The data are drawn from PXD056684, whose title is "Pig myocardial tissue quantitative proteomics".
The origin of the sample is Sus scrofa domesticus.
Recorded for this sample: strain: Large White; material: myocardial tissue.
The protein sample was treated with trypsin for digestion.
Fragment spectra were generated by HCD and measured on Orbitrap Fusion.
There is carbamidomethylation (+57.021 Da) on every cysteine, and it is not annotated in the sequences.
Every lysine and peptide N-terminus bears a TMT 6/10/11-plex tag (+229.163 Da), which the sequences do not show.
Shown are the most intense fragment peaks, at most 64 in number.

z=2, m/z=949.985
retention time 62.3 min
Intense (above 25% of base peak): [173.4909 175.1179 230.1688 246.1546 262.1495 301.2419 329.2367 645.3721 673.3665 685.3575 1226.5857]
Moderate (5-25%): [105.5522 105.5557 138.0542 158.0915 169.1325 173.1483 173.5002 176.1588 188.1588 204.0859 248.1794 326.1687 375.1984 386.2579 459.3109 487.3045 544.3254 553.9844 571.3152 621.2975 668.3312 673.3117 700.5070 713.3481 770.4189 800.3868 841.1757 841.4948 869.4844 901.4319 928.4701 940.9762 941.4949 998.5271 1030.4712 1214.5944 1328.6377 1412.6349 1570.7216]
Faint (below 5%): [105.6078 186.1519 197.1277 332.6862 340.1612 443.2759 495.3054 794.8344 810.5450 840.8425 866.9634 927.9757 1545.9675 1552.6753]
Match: VGTGEPVETDNPVEAR
Certainty: secure, 99%
PTMs: only the fixed ones | Calculated mass: 1897.9584 Da | Bonds covered: 14 of 15 | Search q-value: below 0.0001 | Neutral mass: 1897.955 Da | Order not shown by the fragments: P12-V13
Annotated peaks:
* 158.0915 = y1-NH3
* 169.1325 = int PV-CO
* 175.1179 = y1
* 197.1277 = int PV
* 230.1688 = intact tag
* 246.1546 = y2
* 301.2419 = a1
* 326.1687 = int EPV
* 329.2367 = b1
* 375.1984 = y3
* 386.2579 = b2
* 459.3109 = a3
* 487.3045 = b3
* 544.3254 = b4
* 571.3152 = y5
* 645.3721 = a5
* 668.3312 = y6-NH3
* 673.3665 = b5
* 685.3575 = y6
* 770.4189 = b6
* 800.3868 = y7
* 841.4948 = a7
* 869.4844 = b7
* 901.4319 = y8
* 940.9762 = p-H2O 2+
* 998.5271 = b8
* 1030.4712 = y9
* 1214.5944 = b10
* 1226.5857 = y11
* 1328.6377 = b11
* 1570.7216 = y15